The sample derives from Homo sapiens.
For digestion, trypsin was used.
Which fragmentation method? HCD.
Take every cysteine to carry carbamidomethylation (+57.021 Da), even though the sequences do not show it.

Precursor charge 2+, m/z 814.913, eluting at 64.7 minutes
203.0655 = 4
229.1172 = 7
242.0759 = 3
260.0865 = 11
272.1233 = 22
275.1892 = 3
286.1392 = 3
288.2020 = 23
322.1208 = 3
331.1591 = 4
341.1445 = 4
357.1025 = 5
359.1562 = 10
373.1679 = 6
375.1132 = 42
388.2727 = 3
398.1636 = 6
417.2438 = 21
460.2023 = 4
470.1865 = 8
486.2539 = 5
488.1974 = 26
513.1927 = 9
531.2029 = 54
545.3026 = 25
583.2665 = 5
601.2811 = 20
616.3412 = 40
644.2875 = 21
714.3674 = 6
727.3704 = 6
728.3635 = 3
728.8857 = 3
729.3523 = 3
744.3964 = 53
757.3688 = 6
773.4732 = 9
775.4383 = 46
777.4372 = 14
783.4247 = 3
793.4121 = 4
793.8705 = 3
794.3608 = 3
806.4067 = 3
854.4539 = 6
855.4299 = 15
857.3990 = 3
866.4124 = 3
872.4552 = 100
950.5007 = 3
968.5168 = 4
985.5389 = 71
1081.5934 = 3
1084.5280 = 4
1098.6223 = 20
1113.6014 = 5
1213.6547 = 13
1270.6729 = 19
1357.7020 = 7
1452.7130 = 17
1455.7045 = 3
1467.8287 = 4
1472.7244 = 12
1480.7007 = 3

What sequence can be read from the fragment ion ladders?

From precursor m/z 814.913 and charge 2+, the neutral mass comes to 1627.811 Da.

In the y series, reading runs from the C-terminus and begins at water plus a proton (19.018):
y2 288.2020: +269.1842 = a gap (could be L/I + R, in either order)
y3 417.2438: +129.0418 = E
y4 545.3026: +128.0588 = Q
y5 616.3412: +71.0386 = A
y6 744.3964: +128.0552 = Q
y7 872.4552: +128.0588 = Q
y8 985.5389: +113.0837 = L/I
y9 1098.6223: +113.0834 = L/I
y10 1213.6547: +115.0324 = D
y11 1270.6729: +57.0182 = G
y12 1357.7020: +87.0291 = S
y13 1472.7244: +115.0224 = D
What remains between the final y ion and the whole peptide (MH+)? 156.09 = a gap (could be R, or G + V, in either order)

b series, read from the N-terminus, beginning at a proton (1.007):
b2 272.1233: +271.1160 = a gap (could be D + R, in either order)
b3 359.1562: +87.0329 = S
b5 531.2029: +172.0467 = a gap (could be D + G, in either order)
b6 644.2875: +113.0846 = L/I
b7 757.3688: +113.0813 = L/I
b? 1084.5280: +327.1592 = an unresolved gap

From these steps alone: <156.09>DSGDLLQQAQE<269.1842>. I and L are not distinguished.

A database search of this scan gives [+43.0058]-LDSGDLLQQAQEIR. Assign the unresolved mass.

156.09 = [+43.0058]-L (calculated 156.090)
269.1842 = IR (calculated 269.185)
Peptide mass: 1627.817 Da (calculated).

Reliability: almost certain
Fragment matches:
m/z 288.2020: y2
m/z 417.2438: y3
m/z 545.3026: y4
m/z 616.3412: y5
m/z 744.3964: y6
m/z 872.4552: y7
m/z 985.5389: y8
m/z 1098.6223: y9
m/z 1213.6547: y10
m/z 1270.6729: y11
m/z 1357.7020: y12
m/z 1472.7244: y13
m/z 272.1233: b2
m/z 359.1562: b3
m/z 531.2029: b5
m/z 644.2875: b6
m/z 757.3688: b7
m/z 1084.5280: b10
m/z 727.3704: y6-NH3
m/z 855.4299: y7-NH3
m/z 968.5168: y8-NH3
m/z 1081.5934: y9-NH3
m/z 1455.7045: y13-NH3
m/z 341.1445: b3-H2O
m/z 398.1636: b4-H2O
m/z 513.1927: b5-H2O
m/z 331.1591: a3
m/z 806.4067: prec-NH3²⁺
m/z 203.0655: int DS
m/z 229.1172: int DL
m/z 242.0759: int DSG-H2O
m/z 260.0865: int DSG
m/z 286.1392: int GDL
m/z 373.1679: int SGDL
m/z 375.1132: int DSGD